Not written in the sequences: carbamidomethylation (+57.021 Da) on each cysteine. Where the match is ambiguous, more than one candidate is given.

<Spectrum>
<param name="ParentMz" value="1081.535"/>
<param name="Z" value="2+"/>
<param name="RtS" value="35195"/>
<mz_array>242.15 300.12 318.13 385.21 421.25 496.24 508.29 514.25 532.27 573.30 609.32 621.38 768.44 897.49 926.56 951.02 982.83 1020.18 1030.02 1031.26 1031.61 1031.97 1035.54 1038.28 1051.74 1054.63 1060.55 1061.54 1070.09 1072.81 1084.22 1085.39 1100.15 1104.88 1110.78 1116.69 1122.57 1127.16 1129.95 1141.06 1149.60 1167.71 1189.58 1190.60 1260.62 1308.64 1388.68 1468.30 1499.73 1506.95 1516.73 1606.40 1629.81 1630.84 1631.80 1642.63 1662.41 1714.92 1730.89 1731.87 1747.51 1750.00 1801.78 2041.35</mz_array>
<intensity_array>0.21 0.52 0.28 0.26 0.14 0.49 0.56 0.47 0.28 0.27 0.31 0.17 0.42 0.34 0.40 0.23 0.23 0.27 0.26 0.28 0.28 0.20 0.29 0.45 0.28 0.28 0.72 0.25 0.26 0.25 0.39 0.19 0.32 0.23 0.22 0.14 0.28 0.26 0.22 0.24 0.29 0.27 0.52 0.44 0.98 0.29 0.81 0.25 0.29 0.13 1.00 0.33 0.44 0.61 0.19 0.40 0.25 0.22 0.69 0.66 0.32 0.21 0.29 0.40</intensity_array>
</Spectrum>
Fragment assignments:
| m/z | ion |
|---|---|
| 421.25 | y3 |
| 508.29 | y4 |
| 621.38 | y5 |
| 768.44 | y6 |
| 897.49 | y7 |
| 1060.55 | y8 |
| 1189.58 | y9 |
| 1260.62 | y10 |
| 1388.68 | y11 |
| 1516.73 | y12 |
| 1629.81 | y13 |
| 1730.89 | y14 |
| 318.13 | b3 |
| 532.27 | b5 |
| 1499.73 | y12-17 |
| 300.12 | b3-18 |
| 514.25 | b5-18 |
Interpretation: ESTITLQQAEYEFLSFVR selected as M+1 (prob. 90%)
Formula: C98H149N23O32 | Theoretical neutral mass: 2160.0739 Da | Intensity explained: 38% | Protein match: Oligoribonuclease, mitochondrial (REXO2, Q9Y3B8) | Protein's organism: Homo sapiens

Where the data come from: The sample analysed here came from Homo sapiens. Sample details: material: cell lysate tryptic digest; method: 1D RP UHPLC-MS/MS, 600 min gradient. Proteins were digested with trypsin. MS2 fragmentation method: HCD.